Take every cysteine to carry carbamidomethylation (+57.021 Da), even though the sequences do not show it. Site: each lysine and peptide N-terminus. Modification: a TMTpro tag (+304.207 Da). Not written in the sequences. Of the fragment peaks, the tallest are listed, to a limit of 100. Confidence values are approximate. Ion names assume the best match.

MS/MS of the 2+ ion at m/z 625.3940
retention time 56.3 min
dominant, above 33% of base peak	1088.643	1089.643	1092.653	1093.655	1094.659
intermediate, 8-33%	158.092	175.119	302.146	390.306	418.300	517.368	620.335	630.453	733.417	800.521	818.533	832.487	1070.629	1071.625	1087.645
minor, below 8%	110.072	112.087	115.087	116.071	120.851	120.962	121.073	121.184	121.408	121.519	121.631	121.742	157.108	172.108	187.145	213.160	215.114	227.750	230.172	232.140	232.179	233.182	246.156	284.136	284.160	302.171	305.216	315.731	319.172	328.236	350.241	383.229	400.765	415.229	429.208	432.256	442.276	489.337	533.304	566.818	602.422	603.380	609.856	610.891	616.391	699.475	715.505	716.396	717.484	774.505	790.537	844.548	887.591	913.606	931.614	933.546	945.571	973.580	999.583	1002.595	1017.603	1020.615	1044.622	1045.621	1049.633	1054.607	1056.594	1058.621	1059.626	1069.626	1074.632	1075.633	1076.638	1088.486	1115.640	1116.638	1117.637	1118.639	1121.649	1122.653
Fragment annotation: y1 +R = 175.12, y2 +G = 232.14, y3 +S = 319.17, y4 +L = 432.26, y5 +T = 533.30, y6 +S = 620.34, y7 +L = 733.42, y8 +V = 832.49, b1 +L = 418.30, b2 +V = 517.37, b3 +L = 630.45, b4 +S = 717.48, b5 +T = 818.53, b6 +L = 931.61, y1-H2O = 157.11, y1-NH3 = 158.09, y2-NH3 = 215.11, y3-NH3 = 302.15, y4-NH3 = 415.23, y7-NH3 = 716.40, b4-H2O = 699.48, b5-H2O = 800.52, b6-H2O = 913.61, a1 = 390.31, a5 = 790.54, precursor-H2O^2 = 616.39, internal LST-H2O = 284.16, internal LST = 302.17, immonium R-NH3 = 112.09, tag ion = 305.22
Best match: LVLSTLSGR 0.99
Share of listed intensity explained: 29%
Backbone bonds with an ion: 8 of 8
Source protein: RNA 3'-terminal phosphate cyclase-like protein (RCL1, Q9Y2P8)
Location: 20-28
Species: Homo sapiens
Neutral mass: 1248.773 Da
Residues whose order the peaks leave open: none

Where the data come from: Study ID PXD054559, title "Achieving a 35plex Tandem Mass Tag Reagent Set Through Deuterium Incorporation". Sample from Homo sapiens. The sample: material: cells. The proteins were cleaved with trypsin. Fragmentation = HCD.